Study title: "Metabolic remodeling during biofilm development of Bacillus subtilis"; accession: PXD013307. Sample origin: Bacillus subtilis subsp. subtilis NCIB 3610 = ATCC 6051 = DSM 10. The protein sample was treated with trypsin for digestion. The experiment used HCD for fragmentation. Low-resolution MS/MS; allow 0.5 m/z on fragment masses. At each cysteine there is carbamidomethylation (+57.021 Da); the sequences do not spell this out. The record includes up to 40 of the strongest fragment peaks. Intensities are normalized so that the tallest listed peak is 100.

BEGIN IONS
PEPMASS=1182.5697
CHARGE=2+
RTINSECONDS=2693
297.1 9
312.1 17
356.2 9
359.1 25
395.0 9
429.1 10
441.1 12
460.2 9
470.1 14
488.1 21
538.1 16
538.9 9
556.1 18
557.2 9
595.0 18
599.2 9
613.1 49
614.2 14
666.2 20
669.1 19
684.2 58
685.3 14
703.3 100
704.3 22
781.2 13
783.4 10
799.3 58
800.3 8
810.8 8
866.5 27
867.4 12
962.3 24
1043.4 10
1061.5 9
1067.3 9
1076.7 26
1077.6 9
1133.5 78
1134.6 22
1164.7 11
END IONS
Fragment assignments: 703.3 y6+; 866.5 y7+; 1076.7 y9+; 1133.5 y10+; 783.4 y14++; 312.1 b3+; 441.1 b4+; 556.1 b5+; 613.1 b6+; 684.2 b7+; 799.3 b8+; 962.3 b9+; 1061.5 b10+; 538.1 b5-H2O+; 595.0 b6-H2O+; 666.2 b7-H2O+; 781.2 b8-H2O+; 1043.4 b10-H2O+; 614.2 b6+ iso1; 685.3 b7+ iso1; 704.3 y6+ iso1; 800.3 b8+ iso1; 867.4 y7+ iso1; 1077.6 y9+ iso1; 1134.6 y10+ iso1
Best hit: (pyro)-QAEEDGADYVGLGPIYPTETKK 50% or (pyro)-QAEEDGADYVGIGPIYPTETKK 50%
The I/L forms fit the peaks equally well.
Precursor neutral mass: 2363.125 Da